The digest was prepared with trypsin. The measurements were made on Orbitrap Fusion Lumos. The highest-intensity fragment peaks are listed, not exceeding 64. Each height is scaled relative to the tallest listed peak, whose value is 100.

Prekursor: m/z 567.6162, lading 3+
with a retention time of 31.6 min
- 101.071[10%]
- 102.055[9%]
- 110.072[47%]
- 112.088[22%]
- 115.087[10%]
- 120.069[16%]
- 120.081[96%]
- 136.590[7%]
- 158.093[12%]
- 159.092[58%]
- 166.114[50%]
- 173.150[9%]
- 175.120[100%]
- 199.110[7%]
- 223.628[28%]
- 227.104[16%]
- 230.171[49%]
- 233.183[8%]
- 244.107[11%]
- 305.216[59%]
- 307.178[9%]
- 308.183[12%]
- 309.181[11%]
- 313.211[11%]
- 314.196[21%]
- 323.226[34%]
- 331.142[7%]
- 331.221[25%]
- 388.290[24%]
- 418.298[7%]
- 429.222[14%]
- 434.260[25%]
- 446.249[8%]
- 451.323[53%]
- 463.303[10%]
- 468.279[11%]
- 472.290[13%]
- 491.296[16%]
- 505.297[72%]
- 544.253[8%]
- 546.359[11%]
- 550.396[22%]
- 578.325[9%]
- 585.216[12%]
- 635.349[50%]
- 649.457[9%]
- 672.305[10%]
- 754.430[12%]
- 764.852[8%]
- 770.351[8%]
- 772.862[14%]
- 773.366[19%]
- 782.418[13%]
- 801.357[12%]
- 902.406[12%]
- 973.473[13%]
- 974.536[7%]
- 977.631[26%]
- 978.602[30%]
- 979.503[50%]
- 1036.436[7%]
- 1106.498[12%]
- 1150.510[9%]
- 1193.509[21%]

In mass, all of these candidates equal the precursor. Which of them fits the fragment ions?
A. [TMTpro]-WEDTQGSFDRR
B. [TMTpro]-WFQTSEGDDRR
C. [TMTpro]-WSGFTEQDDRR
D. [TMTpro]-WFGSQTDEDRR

[TMTpro]-WSGFTEQDDRR (C).

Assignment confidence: 0.99
Assignments: 175.12 y1, 331.22 y2, 166.11 y2++, 446.25 y3, 223.63 y3++, 491.30 b1, 578.33 b2, 635.35 b3, 782.42 b4, 158.09 y1-NH3, 313.21 y2-H2O, 314.20 y2-NH3, 429.22 y3-NH3, 544.25 y4-NH3, 672.31 y5-NH3, 801.36 y6-NH3, 902.41 y7-NH3, 1106.50 y9-NH3, 463.30 a1, 101.07 Q immonium, 102.06 E immonium, 112.09 R-NH3 immonium, 120.08 F immonium, 159.09 W immonium, 305.22 cleaved tag